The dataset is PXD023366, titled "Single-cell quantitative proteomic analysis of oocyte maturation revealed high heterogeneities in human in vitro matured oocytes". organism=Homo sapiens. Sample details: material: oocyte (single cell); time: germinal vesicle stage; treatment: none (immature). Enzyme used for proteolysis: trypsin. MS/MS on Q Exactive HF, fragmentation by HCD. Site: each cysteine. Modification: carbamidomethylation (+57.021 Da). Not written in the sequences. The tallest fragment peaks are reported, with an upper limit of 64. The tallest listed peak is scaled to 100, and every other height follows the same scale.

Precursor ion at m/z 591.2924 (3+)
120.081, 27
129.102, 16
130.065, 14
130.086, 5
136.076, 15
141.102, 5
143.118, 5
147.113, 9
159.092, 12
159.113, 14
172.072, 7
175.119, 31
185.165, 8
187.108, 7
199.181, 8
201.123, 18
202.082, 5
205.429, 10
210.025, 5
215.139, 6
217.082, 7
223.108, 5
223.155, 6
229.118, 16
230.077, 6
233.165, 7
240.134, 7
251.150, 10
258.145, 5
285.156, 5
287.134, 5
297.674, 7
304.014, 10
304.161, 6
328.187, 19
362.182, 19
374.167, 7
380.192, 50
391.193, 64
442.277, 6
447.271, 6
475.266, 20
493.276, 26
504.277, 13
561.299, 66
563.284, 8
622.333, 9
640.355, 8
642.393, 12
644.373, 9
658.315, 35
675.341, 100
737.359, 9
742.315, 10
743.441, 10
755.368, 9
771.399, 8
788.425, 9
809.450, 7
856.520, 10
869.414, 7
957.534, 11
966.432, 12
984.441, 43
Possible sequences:
1. ELHIFDNDLNGISER 0.99
Modifications: none | Elemental formula: C76H118N22O27 | Calculated mass: 1770.8537 Da | Intensity explained: 71% | Bonds covered: 11 of 14 | Residues the ladder does not order: E1-H3, F5-D6
Labelled peaks:
120.081, 27 [immonium F]
129.102, 16 [n/a]
130.065, 14 [n/a]
130.086, 5 [n/a]
136.076, 15 [n/a]
141.102, 5 [n/a]
143.118, 5 [n/a]
147.113, 9 [n/a]
159.092, 12 [n/a]
159.113, 14 [n/a]
172.072, 7 [int(NG)]
175.119, 31 [y1]
185.165, 8 [n/a]
187.108, 7 [n/a]
199.181, 8 [n/a]
201.123, 18 [int(IS)]
202.082, 5 [int(DN-CO)]
205.429, 10 [n/a]
210.025, 5 [n/a]
215.139, 6 [a2]
217.082, 7 [int(SE)]
223.108, 5 [n/a]
223.155, 6 [int(LH-CO)]
229.118, 16 [int(DL)]
230.077, 6 [int(DN)]
233.165, 7 [n/a]
240.134, 7 [int(GIS-H2O)]
251.150, 10 [int(LH)]
258.145, 5 [int(GIS)]
285.156, 5 [int(LNG)]
287.134, 5 [y2-NH3]
297.674, 7 [n/a]
304.014, 10 [n/a]
304.161, 6 [y2]
328.187, 19 [n/a]
362.182, 19 [b3-H2O]
374.167, 7 [y3-NH3]
380.192, 50 [b3]
391.193, 64 [y3]
442.277, 6 [n/a]
447.271, 6 [n/a]
475.266, 20 [b4-H2O]
493.276, 26 [b4]
504.277, 13 [y4]
561.299, 66 [y5]
563.284, 8 [n/a]
622.333, 9 [b5-H2O]
640.355, 8 [n/a]
642.393, 12 [n/a]
644.373, 9 [n/a]
658.315, 35 [y6-NH3]
675.341, 100 [y6]
737.359, 9 [b6-H2O]
742.315, 10 [n/a]
743.441, 10 [n/a]
755.368, 9 [b6]
771.399, 8 [y7-NH3]
788.425, 9 [y7]
809.450, 7 [n/a]
856.520, 10 [n/a]
869.414, 7 [b7]
957.534, 11 [n/a]
966.432, 12 [b8-H2O]
984.441, 43 [b8]